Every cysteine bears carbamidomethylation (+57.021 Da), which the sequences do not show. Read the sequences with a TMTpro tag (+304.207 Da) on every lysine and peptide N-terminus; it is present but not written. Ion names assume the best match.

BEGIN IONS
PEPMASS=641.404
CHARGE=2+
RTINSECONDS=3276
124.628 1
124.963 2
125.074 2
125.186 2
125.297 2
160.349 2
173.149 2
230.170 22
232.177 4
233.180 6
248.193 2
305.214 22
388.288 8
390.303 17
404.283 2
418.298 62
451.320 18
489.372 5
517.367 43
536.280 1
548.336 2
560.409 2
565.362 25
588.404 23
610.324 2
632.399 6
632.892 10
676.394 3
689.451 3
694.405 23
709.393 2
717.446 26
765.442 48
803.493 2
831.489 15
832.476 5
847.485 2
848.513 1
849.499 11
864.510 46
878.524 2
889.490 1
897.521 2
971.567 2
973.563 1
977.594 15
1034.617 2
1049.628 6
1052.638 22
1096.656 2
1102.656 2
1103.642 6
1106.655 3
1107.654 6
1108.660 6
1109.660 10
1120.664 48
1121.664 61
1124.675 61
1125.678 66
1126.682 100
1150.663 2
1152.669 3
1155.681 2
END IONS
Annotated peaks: 451.32 y1 +K, 565.36 y3 +GG, 694.41 y4 +E, 765.44 y5 +A, 864.51 y6 +V, 418.30 b1 +I, 517.37 b2 +V, 588.40 b3 +A, 717.45 b4 +E, 831.49 b6 +GG, 548.34 y3-NH3, 676.39 y4-H2O, 847.49 y6-NH3, 390.30 a1, 489.37 a2, 560.41 a3, 689.45 a4, 803.49 a6, 632.40 precursor-H2O²⁺, 632.89 precursor-NH3²⁺, 305.21 tag ion
Peptide call: IVAEGGK - favoured, 75% / another sequence or form - outside chance, 25%
Neutral mass: 1280.793 Da

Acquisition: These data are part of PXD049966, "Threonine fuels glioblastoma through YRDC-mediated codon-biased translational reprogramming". Sample source (organism): Homo sapiens. For digestion, trypsin was used. Spectra were acquired by HCD fragmentation; the instrument was Orbitrap Fusion Lumos.